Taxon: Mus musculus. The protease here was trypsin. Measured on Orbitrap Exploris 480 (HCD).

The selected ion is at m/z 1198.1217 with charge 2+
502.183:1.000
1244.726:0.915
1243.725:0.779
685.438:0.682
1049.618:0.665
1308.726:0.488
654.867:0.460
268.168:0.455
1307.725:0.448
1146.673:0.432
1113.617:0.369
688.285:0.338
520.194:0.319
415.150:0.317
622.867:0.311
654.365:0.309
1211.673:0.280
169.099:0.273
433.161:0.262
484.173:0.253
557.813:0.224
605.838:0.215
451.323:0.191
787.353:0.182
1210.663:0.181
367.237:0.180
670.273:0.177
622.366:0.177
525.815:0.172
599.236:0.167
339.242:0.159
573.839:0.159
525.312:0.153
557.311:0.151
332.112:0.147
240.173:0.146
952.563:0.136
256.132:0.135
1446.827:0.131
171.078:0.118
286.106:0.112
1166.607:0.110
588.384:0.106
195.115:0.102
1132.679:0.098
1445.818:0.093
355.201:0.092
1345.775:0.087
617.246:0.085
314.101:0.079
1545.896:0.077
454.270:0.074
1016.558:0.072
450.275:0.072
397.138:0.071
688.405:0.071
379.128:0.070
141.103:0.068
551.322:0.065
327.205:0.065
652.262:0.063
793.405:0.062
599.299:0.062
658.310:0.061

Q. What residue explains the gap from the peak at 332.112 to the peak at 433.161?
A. The match is threonine (T): gap 101.049, residue mass 101.048.

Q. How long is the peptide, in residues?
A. Residue count: 20.

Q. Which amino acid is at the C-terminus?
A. Lysine [K].

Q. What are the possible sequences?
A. (+42.01)-SSDTSPAVVTTPPPPSM(+15.99)PHK(+304.21)
Estimated probability: 99%

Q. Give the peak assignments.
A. b5-H2O 502.183, y9-CH4SO iso1 1244.726, y9-CH4SO 1243.725, y3 685.438, y7-CH4SO 1049.618, y9 iso1 1308.726, int(PAV) 268.168, y9 1307.725, y8-CH4SO 1146.673, y7 1113.617, b7 688.285, b5 520.194, b4-H2O 415.150, b4 433.161, y1 451.323, b8 787.353, y8 1210.663, int(PAVV) 367.237, b7-H2O 670.273, b6-H2O 599.236, b3 332.112, y6-CH4SO 952.563, int(SPA) 256.132, y11-CH4SO iso1 1446.827, y2 588.384, y11-CH4SO 1445.818, int(SPAV) 355.201, b6 617.246, b3-H2O 314.101, y6 1016.558

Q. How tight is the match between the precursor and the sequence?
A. Theoretical m/z = 1198.1104, thus error = +9.5 ppm.

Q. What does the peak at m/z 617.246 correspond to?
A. The peak at m/z 617.246 belongs to b6, i.e. the first 6 residues (SSDTSP), charge 1+.

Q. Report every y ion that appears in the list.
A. y1, y2, y3, y6, y7, y8 and y9.